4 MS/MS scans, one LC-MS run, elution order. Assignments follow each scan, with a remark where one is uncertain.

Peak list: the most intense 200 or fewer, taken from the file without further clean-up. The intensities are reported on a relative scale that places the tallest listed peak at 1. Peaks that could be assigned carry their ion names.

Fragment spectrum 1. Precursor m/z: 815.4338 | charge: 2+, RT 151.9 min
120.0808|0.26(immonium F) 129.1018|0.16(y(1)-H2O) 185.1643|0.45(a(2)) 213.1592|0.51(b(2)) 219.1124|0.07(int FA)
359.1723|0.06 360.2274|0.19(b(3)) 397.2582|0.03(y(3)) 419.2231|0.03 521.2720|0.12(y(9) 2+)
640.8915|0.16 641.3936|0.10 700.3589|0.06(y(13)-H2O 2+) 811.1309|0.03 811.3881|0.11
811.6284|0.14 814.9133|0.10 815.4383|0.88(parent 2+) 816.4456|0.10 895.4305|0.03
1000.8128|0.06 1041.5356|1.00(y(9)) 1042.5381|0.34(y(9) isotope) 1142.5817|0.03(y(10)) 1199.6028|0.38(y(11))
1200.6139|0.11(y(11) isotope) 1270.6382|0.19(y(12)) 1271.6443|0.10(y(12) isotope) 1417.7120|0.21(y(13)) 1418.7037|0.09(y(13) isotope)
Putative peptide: IVFAGTPEFAAEHLK
How sure: 0.90
Precursor mass error: -2.0 ppm | Explained intensity: 85% | Backbone bonds with an ion: 6 of 14 | Measured neutral mass: 1628.853 Da | Residues whose order the peaks leave open: I1-V2, P7-E12, H13-K15

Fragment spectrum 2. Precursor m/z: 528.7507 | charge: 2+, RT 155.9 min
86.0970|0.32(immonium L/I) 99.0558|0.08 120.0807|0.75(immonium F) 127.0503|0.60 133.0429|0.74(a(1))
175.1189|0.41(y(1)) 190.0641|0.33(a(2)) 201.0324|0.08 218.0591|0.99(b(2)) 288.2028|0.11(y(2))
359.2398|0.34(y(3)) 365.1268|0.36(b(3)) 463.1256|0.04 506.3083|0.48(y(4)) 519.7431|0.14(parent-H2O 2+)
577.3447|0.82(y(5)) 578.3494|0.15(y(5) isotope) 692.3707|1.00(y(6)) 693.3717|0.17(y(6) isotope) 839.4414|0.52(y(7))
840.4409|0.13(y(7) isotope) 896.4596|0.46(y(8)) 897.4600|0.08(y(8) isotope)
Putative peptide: C[+57.0215]GFDAFAIR
How sure: 0.95
Precursor mass error: +0.9 ppm | Explained intensity: 91% | Backbone bonds with an ion: 8 of 8 | Measured neutral mass: 1055.487 Da | Residues whose order the peaks leave open: none

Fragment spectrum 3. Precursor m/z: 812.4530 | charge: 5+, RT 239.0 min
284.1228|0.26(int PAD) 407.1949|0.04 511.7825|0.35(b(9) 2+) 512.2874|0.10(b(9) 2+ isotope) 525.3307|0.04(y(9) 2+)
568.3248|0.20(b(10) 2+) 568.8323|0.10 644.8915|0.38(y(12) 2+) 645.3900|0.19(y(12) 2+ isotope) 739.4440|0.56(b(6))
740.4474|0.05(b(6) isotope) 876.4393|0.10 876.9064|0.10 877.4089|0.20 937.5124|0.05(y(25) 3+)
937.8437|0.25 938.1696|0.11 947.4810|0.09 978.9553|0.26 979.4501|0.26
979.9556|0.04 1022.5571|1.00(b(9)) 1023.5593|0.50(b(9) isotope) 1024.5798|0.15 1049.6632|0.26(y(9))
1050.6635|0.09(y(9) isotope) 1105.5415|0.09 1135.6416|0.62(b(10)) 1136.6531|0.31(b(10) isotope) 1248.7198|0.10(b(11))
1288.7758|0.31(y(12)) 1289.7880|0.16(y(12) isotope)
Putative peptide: IINREIPADIIYEDDQILAFKDIAPAAPVHFLVIPK
How sure: 0.60
Could also be: none of these, probability 0.40
Measured neutral mass: 4057.229 Da

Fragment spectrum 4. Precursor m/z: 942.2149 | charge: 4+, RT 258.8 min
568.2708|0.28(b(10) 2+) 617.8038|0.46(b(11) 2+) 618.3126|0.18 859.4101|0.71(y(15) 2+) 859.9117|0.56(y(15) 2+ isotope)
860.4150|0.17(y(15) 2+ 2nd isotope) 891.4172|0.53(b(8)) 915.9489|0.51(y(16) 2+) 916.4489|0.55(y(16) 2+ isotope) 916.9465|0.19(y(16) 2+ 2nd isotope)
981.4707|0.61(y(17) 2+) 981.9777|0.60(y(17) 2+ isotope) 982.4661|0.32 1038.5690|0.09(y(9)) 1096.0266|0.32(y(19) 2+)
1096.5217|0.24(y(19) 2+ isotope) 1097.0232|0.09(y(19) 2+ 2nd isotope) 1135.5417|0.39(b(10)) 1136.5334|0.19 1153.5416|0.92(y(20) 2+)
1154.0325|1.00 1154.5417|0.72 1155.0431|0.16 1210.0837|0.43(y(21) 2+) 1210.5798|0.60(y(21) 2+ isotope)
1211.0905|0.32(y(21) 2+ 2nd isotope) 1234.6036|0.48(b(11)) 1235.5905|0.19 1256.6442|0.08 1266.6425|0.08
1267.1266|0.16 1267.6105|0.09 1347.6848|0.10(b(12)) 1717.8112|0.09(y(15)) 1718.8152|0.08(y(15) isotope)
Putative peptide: AFADKQETPFVLIDTQMISQAYDDLRAGFEFAK
How sure: 0.90
Precursor mass error: -2.4 ppm | Explained intensity: 75% | Backbone bonds with an ion: 10 of 32 | Measured neutral mass: 3764.830 Da | Residues whose order the peaks leave open: A1-T8, P9-F10, T15-Q16, S19-D24, L25-K33

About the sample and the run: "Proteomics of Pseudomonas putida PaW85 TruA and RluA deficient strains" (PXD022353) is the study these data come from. The sample comes from Pseudomonas putida KT2440. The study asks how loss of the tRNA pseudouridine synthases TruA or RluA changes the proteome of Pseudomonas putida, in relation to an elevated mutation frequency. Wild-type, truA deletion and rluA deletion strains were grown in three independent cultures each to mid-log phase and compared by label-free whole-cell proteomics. Sample details: strain: PaW85 (KT2440 isogenic); material: whole cells; genotype: wild type; medium: M9 glucose + casamino acids; time: mid-log phase. Proteins were subjected to digestion with trypsin. The peptides were measured on LTQ Orbitrap XL.